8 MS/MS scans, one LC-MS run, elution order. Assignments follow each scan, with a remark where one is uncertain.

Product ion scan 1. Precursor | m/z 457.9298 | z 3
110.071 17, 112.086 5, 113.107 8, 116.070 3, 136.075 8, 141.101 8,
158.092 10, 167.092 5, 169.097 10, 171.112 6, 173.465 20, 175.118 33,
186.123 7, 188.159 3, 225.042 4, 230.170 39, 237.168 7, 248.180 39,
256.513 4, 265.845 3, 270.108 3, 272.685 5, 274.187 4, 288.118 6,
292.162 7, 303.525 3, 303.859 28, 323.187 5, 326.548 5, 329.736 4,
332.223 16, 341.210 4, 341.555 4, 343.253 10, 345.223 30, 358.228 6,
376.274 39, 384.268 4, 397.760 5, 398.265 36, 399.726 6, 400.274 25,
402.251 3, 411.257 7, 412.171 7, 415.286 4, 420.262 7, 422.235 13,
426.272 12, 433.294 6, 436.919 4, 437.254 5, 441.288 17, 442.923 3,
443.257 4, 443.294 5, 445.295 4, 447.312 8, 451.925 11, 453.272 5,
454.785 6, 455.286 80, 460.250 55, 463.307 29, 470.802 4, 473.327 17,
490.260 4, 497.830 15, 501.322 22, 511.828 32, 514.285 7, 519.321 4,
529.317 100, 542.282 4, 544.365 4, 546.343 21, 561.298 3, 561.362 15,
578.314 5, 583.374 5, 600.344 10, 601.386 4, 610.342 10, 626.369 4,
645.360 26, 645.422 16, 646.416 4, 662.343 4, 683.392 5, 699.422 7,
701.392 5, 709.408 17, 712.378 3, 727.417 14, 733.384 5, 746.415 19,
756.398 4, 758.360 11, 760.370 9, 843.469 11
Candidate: no reliable match

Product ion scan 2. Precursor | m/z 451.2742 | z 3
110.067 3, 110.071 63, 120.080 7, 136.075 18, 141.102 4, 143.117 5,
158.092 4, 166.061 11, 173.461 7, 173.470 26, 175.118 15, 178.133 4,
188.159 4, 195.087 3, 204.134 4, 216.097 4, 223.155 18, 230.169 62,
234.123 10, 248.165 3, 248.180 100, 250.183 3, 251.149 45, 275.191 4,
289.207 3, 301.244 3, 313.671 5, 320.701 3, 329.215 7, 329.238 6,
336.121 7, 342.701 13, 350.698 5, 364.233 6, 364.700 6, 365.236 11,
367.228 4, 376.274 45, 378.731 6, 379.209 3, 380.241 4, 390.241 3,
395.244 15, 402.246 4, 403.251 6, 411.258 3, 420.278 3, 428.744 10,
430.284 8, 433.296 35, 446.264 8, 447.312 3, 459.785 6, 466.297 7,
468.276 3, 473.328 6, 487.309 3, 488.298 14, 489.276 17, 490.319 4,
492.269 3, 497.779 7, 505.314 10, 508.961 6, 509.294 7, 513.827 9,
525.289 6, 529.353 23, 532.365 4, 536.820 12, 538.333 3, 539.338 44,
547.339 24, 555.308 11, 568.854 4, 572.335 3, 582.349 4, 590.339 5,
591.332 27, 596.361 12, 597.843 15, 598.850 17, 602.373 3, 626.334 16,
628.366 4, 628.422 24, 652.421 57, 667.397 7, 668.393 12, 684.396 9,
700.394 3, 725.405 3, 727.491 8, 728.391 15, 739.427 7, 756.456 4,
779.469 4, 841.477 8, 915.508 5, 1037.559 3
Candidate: (+229.16)-REGIAYGK(+229.16)
How sure: 80%
Marked peaks:
immonium Y 136.08
whole tag 230.17
y1 376.27
b5²⁺ 378.73
y2 433.30
b3-NH3 555.31
b3 572.34
y3 596.36
y4 667.40
b4-NH3 668.39
b5-NH3 739.43
b5 756.46
Likely co-fragmented peptide: (+229.16)-TVVVVHSAGVR (3+), giving y1 175.12, y4 402.25, b2 430.28, y5 489.28, b3 529.35, y6 626.33, b4 628.42, y7 725.41, b5 727.49

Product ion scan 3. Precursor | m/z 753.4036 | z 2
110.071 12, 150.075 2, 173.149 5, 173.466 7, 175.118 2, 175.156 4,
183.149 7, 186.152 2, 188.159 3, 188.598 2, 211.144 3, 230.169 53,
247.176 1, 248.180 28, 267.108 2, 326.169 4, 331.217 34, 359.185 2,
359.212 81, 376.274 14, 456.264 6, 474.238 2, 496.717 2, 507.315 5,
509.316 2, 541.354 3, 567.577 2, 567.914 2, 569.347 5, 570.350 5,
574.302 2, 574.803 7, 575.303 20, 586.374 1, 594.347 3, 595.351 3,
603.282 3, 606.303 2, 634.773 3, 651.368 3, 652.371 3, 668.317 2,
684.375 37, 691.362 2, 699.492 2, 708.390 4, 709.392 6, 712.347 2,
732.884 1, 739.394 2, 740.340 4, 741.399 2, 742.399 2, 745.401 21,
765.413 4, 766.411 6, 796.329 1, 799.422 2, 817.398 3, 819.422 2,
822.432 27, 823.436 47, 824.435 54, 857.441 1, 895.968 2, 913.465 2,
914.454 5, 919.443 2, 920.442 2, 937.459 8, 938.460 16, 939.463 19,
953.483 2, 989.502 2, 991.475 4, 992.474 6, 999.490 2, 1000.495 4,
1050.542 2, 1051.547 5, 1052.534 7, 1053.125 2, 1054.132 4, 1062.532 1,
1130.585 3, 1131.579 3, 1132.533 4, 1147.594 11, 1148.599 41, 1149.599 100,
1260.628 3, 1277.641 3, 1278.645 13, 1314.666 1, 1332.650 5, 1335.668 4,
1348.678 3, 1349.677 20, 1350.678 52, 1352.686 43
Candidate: none found

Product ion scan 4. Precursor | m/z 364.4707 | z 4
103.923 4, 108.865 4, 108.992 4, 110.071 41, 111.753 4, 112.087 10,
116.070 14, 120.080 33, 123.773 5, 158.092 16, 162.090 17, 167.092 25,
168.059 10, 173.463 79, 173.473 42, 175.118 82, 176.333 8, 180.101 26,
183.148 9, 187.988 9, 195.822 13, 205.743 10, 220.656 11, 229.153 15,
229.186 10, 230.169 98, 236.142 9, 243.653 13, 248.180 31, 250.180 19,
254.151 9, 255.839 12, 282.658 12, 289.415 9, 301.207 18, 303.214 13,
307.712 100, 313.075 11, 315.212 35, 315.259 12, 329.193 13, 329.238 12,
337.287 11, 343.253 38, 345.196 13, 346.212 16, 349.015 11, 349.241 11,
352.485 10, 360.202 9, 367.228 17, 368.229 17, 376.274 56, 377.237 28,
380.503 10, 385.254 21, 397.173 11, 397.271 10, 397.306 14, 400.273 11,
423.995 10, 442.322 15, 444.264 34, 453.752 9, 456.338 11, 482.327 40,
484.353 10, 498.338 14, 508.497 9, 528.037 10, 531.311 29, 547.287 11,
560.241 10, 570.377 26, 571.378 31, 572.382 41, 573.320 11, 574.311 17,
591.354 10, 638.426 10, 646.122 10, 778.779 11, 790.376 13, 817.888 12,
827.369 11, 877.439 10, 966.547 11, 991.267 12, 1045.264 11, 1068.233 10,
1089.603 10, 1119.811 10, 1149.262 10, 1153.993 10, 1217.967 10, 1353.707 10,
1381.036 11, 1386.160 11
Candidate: no reliable match

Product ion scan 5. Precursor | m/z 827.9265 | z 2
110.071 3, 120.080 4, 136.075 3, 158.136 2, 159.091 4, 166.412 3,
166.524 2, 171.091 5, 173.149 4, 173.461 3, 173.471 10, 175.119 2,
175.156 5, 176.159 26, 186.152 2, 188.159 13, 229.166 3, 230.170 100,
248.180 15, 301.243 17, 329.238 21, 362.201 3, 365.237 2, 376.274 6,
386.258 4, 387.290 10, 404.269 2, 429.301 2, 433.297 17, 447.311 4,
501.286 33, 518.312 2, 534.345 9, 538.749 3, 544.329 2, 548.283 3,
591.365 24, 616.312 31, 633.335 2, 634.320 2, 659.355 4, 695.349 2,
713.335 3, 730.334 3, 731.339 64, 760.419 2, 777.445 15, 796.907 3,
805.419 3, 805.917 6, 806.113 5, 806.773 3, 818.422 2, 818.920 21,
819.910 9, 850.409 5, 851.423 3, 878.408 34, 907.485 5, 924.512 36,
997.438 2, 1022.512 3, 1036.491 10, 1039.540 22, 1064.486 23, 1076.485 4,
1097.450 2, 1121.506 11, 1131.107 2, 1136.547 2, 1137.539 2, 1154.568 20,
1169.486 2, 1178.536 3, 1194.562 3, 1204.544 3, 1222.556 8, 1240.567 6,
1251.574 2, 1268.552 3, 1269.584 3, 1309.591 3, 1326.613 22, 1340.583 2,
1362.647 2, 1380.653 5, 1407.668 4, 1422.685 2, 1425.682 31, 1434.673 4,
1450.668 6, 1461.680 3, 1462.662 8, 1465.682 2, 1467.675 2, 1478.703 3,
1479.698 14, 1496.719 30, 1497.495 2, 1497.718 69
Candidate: unidentified

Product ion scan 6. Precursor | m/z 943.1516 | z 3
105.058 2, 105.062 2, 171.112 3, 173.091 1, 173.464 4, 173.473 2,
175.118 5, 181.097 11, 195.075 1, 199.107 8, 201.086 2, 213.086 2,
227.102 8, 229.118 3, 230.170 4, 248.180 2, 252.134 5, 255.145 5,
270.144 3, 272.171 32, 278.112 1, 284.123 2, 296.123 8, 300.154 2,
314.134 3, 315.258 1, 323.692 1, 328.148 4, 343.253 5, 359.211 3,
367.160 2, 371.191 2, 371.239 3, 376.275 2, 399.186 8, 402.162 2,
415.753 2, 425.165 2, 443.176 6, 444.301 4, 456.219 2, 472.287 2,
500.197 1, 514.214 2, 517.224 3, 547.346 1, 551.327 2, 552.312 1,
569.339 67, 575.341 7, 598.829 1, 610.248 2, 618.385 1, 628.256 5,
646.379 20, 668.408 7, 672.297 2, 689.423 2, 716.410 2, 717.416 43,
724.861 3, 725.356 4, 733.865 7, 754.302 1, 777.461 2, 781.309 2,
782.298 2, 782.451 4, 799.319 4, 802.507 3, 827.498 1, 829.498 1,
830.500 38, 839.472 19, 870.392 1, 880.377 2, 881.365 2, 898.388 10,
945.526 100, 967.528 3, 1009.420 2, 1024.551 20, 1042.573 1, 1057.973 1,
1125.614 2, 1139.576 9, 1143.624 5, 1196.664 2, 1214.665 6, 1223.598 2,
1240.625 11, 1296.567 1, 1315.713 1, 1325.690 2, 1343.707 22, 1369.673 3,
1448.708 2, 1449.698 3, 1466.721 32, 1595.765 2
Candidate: no reliable match

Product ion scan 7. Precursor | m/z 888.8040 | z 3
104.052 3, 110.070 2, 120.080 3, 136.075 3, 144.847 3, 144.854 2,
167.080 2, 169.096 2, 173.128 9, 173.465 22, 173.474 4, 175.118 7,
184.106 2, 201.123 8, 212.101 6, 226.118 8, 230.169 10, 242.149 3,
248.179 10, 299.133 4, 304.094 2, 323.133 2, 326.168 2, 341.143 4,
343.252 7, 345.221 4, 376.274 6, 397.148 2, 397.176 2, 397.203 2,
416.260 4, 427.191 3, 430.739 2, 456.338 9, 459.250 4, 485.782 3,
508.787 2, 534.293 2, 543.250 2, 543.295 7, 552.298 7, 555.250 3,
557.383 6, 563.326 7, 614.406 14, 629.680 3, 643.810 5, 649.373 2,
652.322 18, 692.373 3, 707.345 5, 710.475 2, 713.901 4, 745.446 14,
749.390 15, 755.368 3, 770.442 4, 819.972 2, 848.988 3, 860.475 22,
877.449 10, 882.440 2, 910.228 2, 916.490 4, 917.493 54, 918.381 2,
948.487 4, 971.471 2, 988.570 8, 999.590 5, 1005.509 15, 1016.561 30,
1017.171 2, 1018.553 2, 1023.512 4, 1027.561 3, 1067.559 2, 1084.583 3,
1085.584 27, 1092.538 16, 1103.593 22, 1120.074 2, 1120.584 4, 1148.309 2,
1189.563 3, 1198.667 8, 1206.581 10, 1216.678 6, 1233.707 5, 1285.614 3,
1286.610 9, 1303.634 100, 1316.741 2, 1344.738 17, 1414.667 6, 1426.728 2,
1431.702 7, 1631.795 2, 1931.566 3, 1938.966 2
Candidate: no peptide assigned

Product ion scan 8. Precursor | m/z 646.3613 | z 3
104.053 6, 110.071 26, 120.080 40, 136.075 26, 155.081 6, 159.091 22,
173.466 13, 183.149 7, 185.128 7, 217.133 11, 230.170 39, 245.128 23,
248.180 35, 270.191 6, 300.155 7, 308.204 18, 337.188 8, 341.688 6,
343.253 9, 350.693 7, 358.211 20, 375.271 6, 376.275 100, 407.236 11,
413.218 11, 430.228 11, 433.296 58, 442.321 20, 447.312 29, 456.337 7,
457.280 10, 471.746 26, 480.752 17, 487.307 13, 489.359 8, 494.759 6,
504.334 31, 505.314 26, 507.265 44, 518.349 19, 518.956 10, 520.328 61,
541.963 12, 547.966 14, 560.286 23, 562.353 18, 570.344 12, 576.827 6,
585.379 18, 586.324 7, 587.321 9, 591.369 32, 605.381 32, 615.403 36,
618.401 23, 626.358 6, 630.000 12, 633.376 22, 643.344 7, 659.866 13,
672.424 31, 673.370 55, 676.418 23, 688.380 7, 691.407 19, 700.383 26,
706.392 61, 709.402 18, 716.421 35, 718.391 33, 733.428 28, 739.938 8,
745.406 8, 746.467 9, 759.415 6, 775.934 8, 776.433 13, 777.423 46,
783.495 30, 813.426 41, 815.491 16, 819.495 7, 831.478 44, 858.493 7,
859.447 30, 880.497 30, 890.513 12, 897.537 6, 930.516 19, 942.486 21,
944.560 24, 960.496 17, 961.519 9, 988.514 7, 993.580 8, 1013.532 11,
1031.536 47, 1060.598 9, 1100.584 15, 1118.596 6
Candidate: (+229.16)-ILEMVDTSFGPAAK(+229.16)
How sure: 99%
Modified residues: a TMT 6/10/11-plex tag on the N-terminus and a TMT 6/10/11-plex tag on K14 | Error: -6.4 ppm | Bond coverage: 12 of 13 | Taxon: Chaetomium thermophilum | Order not fixed by the main ion series: T7-S8
Marked peaks:
immonium M 104.05
immonium F 120.08
whole tag 230.17
y4²⁺ 308.20
b1 343.25
y1 376.28
y2 447.31
b2 456.34
y3 518.35
b3 585.38
y4 615.40
y5 672.42
b4 716.42
b5 815.49
y6 819.50
b6 930.52
b8-H2O 1100.58
b8 1118.60

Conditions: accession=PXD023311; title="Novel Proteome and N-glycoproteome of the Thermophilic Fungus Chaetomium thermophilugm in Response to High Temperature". Origin (species): Thermochaetoides thermophila. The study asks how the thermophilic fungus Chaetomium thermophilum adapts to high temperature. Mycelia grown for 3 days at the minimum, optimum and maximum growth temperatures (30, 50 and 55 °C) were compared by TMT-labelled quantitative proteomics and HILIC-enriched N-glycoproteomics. Proteolytic enzyme: trypsin. Acquired on Q Exactive Plus with HCD.